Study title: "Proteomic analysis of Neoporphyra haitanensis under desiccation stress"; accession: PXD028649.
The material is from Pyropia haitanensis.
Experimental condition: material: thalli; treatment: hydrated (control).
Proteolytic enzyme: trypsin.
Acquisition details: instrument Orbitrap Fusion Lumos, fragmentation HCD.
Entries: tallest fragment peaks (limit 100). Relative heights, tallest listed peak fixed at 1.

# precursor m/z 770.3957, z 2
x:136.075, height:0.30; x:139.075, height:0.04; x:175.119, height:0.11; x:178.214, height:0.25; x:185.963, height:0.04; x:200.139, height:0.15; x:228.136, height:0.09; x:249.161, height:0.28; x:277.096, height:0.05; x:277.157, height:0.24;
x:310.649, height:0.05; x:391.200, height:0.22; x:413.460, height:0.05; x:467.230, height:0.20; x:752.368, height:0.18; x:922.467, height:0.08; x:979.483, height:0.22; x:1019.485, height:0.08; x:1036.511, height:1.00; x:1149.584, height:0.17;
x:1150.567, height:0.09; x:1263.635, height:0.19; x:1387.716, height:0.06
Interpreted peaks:
y1 175.119
y3 467.230
y6 752.368
y8 922.467
y9 979.483
y10 1036.511
y11 1149.584
y12 1263.635
b2 277.157
b3 391.200
y10-NH3 1019.485
a2 249.161
internal LN-CO 200.139
internal LN 228.136
immonium Y 136.075
First choice: YLNIGGGLGIDYER 99%
PTMs: none
Formula: C69H106N18O22
Explained intensity: 85%
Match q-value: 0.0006
Measured neutral mass: 1538.777 Da